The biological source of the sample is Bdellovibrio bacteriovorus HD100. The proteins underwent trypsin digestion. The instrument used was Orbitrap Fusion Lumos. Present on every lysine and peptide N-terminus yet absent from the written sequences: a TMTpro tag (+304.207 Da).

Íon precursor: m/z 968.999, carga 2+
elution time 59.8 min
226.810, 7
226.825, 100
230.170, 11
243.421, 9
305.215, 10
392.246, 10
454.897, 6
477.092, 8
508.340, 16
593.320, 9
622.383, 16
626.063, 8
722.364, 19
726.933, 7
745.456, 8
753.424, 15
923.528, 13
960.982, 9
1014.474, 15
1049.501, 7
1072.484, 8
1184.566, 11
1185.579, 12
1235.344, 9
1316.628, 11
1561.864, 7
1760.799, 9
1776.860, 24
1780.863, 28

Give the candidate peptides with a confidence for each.
SSNEYEGLMNGK
Est. probability: 0.99
Other possibilities: none found

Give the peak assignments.
y2 = 508.340; y3 = 622.383; y4 = 753.424; y6 = 923.528; b1 = 392.246; b3 = 593.320; b4 = 722.364; b6 = 1014.474; b8 = 1184.566; intact tag = 305.215; b8 13C = 1185.579

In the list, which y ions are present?
y2, y3, y4 and y6.